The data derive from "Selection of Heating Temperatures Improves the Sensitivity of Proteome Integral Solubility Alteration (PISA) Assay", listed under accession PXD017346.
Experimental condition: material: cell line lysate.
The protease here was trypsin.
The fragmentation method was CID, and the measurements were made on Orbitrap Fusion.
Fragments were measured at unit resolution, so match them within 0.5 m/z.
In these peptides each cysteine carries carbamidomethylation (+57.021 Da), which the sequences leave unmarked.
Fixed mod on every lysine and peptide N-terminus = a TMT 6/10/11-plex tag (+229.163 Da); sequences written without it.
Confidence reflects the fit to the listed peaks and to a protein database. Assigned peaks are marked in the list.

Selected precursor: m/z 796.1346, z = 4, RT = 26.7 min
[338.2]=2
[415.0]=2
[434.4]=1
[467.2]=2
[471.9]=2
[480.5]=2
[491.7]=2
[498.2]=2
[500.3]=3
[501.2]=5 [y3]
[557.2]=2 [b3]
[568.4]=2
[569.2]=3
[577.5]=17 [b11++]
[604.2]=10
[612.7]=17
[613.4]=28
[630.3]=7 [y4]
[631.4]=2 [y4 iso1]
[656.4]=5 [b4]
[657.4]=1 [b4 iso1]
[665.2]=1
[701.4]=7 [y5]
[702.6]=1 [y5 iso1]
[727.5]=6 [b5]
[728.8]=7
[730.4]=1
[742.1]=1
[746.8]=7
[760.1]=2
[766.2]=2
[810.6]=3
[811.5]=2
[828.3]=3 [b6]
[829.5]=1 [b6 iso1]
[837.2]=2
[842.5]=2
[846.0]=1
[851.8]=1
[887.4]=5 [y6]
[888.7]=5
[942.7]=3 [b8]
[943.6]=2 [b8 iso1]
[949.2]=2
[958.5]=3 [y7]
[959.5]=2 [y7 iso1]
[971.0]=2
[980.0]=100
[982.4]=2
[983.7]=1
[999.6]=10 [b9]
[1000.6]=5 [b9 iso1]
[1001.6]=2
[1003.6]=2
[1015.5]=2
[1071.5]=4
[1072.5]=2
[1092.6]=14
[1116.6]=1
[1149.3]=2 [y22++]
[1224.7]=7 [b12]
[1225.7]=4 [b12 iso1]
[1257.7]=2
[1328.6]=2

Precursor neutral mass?
Neutral mass: 3180.509 Da; formula: (m/z − 1.00728) × 4.

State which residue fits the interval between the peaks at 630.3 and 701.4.
It works out to 71.1, which fits alanine (A) (residue mass 71.0).

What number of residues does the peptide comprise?
The peptide has 29 residues.

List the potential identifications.
- QAQVATGGGPGAPPGSQPDYSAAWAEYYR, probability 0.99

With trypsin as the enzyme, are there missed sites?
None present.